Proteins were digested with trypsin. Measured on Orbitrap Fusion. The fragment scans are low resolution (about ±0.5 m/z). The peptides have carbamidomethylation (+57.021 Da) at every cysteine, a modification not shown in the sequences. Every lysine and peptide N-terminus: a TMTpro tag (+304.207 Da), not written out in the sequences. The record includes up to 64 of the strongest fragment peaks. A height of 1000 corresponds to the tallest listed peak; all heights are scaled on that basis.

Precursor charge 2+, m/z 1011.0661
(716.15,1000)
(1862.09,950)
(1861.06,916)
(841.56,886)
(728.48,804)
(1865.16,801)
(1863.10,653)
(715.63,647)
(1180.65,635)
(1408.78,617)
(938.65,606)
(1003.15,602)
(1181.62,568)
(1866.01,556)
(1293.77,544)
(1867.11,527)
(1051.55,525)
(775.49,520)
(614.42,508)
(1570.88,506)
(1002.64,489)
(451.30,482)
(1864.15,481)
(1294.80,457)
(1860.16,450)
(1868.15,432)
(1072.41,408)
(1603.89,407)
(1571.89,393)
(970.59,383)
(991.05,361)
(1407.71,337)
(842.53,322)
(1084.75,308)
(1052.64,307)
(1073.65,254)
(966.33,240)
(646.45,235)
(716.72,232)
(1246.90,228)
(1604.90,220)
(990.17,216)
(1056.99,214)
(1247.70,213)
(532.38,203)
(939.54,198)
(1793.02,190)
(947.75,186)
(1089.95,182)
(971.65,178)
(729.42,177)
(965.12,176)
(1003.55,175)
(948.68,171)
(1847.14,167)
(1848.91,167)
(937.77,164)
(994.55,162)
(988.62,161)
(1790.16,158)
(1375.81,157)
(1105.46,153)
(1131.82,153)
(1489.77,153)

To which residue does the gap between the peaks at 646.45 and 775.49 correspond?
The spacing of 129.04 matches glutamate (E), whose residue mass is 129.04.

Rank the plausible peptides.
1. LNNEYLELNYK (99%)

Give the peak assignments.
451.30 -> y1 | 532.38 -> b2 | 614.42 -> y2 | 646.45 -> b3 | 728.48 -> y3 | 729.42 -> y3 isotope | 775.49 -> b4 | 841.56 -> y4 | 842.53 -> y4 isotope | 938.65 -> b5 | 939.54 -> b5 isotope | 970.59 -> y5 | 971.65 -> y5 isotope | 1051.55 -> b6 | 1052.64 -> b6 isotope | 1180.65 -> b7 | 1181.62 -> b7 isotope | 1246.90 -> y7 | 1247.70 -> y7 isotope | 1293.77 -> b8 | 1294.80 -> b8 isotope | 1375.81 -> y8 | 1407.71 -> b9 | 1489.77 -> y9 | 1570.88 -> b10 | 1571.89 -> b10 isotope | 1603.89 -> y10 | 1604.90 -> y10 isotope

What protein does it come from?
Neprilysin (MME, F7H3Y6), residues 493 to 503.

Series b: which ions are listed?
b2, b3, b4, b5, b6, b7, b8, b9 and b10.